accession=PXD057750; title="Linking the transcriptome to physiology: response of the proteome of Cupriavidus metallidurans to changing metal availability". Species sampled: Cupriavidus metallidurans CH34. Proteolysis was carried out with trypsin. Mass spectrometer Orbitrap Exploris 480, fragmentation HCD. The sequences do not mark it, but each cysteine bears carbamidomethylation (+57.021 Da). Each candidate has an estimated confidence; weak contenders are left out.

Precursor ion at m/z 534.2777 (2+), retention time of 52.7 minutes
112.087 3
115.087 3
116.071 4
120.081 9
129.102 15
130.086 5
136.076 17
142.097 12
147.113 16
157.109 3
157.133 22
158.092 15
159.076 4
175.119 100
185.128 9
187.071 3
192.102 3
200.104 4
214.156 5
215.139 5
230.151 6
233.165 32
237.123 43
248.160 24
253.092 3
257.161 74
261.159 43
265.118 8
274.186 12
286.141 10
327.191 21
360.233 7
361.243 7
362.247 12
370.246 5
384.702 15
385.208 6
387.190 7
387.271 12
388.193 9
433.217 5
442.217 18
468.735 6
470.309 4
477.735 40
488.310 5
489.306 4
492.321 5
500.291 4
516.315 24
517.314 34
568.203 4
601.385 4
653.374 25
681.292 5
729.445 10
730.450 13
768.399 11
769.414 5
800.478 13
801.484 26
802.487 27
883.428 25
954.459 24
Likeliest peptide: IADDHEIVR
Estimated confidence: high, 99%
Lower-ranked matches: -
Modifications: none | Explained intensity: 51% | Bond coverage: 8 of 8 | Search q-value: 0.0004 | Peptide ends: one end was not made by the enzyme | Order taken from the database: none
Annotated peaks:
- y1, 175.119
- y2-NH3, 257.161
- y8²⁺, 477.735
- y7, 883.428
- y5, 653.374
- y4, 516.315
- y8, 954.459
- a2, 157.133
- y5²⁺, 327.191
- y7²⁺, 442.217
- y1-NH3, 158.092
- y6²⁺, 384.702
- y3, 387.271
- y2, 274.186
- y6, 768.399
- b2, 185.128
- y8-H2O²⁺, 468.735
- y3-NH3, 370.246
- b6, 681.292
- y7-H2O²⁺, 433.217
- AD-CO internal, 159.076
- y1-H2O, 157.109
- DH internal, 253.092
- imm R-NH3, 112.087
- AD internal, 187.071